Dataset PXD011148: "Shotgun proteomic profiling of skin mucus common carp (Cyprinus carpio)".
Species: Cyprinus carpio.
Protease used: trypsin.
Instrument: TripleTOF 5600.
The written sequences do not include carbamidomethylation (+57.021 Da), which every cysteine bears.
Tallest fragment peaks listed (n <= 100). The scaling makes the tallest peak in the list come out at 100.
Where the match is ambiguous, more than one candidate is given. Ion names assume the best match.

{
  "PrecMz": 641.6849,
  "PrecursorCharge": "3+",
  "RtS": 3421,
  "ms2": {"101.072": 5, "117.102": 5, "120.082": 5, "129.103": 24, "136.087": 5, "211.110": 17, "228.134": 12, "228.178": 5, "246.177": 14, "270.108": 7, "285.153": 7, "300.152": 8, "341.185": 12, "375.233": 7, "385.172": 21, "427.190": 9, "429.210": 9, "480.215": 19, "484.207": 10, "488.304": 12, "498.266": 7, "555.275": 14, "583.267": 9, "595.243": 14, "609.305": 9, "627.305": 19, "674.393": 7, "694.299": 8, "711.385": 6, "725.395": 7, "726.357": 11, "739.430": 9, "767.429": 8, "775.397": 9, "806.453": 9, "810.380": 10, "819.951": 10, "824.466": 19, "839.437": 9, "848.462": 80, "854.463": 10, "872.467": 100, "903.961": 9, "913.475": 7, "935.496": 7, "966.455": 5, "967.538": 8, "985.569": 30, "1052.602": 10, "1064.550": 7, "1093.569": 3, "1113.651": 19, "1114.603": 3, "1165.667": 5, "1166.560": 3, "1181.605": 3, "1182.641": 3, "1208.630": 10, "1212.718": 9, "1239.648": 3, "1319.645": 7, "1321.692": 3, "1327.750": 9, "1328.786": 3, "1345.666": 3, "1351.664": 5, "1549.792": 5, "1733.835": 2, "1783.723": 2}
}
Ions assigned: 246.177 y2 +VK, 488.304 y4 +IE, 872.467 y8, 985.569 y9 +I, 1113.651 y10 +K, 1212.718 y11 +V, 1327.750 y12 +D, 819.951 y15^2+ +PDV, 848.462 y16^2+ +G, 228.134 b2 +VQ, 285.153 b3 +G, 839.437 b16^2+, 129.103 y1-18, 854.463 y8-18, 967.538 y9-18, 903.961 y17-17^2+, 211.110 b2-17, 480.215 b5-17, 694.299 b7-17, 270.108 internal-GPD, 385.172 internal-PTAD, 101.072 Q immonium
Possible identities:
- VQGPDVDVKIPTADIEVK - 0.99
Modifications: none; Formula: C85H143N21O29; Calculated mass: 1922.0361 Da; Error: -1.7 ppm; Intensity explained: 56%; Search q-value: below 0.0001; From protein: Neuroblast differentiation-associated protein AHNAK (ahnak, A0A9Q9YTT8); Measured neutral mass: 1922.033 Da; Residues the ladder does not order: V1-Q2, P4-V6, P11-D14, I15-E16, V17-K18